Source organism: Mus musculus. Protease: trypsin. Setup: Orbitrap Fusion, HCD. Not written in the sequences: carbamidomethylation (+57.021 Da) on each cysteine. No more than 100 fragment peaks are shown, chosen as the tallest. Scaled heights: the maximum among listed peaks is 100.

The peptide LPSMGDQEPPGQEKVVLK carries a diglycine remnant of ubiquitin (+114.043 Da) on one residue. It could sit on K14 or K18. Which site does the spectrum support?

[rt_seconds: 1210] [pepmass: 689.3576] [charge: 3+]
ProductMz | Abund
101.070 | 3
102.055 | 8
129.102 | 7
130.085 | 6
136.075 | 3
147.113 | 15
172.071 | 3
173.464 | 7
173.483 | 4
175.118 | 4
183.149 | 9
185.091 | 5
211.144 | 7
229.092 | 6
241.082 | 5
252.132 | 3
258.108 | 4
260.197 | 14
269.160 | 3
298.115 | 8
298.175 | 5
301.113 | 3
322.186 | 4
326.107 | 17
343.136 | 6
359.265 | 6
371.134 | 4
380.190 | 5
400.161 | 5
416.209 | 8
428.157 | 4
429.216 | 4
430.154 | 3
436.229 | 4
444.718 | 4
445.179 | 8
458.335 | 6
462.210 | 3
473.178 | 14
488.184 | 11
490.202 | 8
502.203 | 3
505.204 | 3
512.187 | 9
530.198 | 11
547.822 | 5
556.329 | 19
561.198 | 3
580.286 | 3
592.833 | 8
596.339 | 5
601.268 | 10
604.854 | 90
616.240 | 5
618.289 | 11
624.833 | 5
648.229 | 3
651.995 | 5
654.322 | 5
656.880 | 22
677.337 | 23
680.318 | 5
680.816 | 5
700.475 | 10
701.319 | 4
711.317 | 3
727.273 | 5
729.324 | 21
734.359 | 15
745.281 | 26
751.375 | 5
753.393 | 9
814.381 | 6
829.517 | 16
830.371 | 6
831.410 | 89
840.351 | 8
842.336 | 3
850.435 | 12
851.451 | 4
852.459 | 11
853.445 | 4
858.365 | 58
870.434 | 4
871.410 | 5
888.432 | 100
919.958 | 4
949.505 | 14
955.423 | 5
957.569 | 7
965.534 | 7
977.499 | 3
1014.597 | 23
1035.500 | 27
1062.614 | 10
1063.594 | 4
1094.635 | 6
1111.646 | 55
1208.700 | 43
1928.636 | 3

Site assignment: K14 (LPSMGDQEPPGQEK(gg)VVLK). The ions y1 at 147.113, y2 at 260.197 and y3 at 359.265 fit K14 and not K18.

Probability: 99%
Fragment annotation:
  101.07 Imm-Q
  102.06 Imm-E
  129.10 y1-H2O
  130.09 y1-NH3
  147.11 y1
  183.15 a2
  211.14 b2
  252.13 int. PPG
  260.20 y2
  298.18 b3
  301.11 int. GDQ
  359.27 y3
  380.19 int. PPGQ
  429.22 b4
  430.15 int. GDQE
  458.34 y4
  488.18 int. PSMGD
  556.33 y9++
  596.34 y10-NH3++
  601.27 b6
  604.85 y10++
  616.24 int. PSMGDQ
  654.32 int. PGQEK(gg)
  700.48 y5
  711.32 b7-H2O
  729.32 b7
  751.38 int. PPGQEK(gg)
  753.39 int. PGQEK(gg)V
  829.52 y6
  830.37 a8
  840.35 b8-H2O
  858.37 b8
  919.96 y16-NH3++
  955.42 b9
  957.57 y7
  1014.60 y8
  1111.65 y9
  1208.70 y10
Looks chimeric with: GGGGNFGPGPGSNFR, 2+, precursor 689.32. Ions: b3 172.07, y1 175.12, b4 229.09, y2 322.19, b5 343.14, y3 436.23, b6 490.20, y5 580.29, y6 677.34, y7 734.36, y8 831.41, y9 888.43, y10 1035.50